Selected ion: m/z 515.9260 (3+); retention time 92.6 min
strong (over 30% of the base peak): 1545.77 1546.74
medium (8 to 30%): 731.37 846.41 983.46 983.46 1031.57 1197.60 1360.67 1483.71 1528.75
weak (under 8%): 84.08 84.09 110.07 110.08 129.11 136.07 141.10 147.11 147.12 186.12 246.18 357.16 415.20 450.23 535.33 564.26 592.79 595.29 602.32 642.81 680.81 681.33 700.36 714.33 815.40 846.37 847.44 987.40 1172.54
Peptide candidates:
1) [+57.0215]-KYTIHDENNQVK (medium)
2) K[+57.0215]YTIHDENNQVK (very low)
Measured neutral mass: 1544.756 Da
Fragment assignments (top candidate): y1 = 147.12, y2 = 246.18, y5 = 602.32, y6 = 731.37, y7 = 846.41, y8 = 983.46, y10 = 1197.60, y11 = 1360.67, b1 = 186.12, b3 = 450.23, b6 = 815.40, b9 = 1172.54, y6-NH3 = 714.33, precursor = 1545.77, immonium K-NH3 = 84.08, immonium Y = 136.07

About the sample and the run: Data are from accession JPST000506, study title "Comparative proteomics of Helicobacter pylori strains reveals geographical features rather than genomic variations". The proteins were cleaved with trypsin.